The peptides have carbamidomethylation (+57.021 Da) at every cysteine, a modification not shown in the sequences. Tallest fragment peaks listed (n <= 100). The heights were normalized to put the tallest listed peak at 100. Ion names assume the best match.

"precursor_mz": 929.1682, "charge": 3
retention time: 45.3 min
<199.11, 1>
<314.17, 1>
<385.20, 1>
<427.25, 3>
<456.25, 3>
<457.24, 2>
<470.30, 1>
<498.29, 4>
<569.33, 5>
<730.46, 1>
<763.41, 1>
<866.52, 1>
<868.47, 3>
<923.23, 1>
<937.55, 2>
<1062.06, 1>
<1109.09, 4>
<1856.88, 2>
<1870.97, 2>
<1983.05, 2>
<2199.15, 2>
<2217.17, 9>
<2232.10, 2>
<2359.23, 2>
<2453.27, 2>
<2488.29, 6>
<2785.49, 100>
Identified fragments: y8 866.52, y9 937.55, y18 1983.05, y20 2217.17, y20(2+) 1109.09, y22 2359.23, y23 2488.29, b4 427.25, b5 498.29, b6 569.33, y20-H2O 2199.15, a5 470.30, parent 2785.49, internal-IEA 314.17
Candidate: ALIEAAPHLYAQFATHNAHTLAAVVR 0.90
Elemental formula: C127H197N37O34; Source protein: Bifunctional protein PutA (putA, A0A0H3C5Q1); Residues: 380-405; Species: Caulobacter vibrioides; Observed mass: 2784.483 Da; Order taken from the database: A1-I3, P7-H8, L9-N17, H19-R26

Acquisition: This sample is of Caulobacter vibrioides NA1000 origin. Experimental condition: strain: NA1000; material: whole cells. Digestion protease: trypsin. Instrument of acquisition: timsTOF Pro.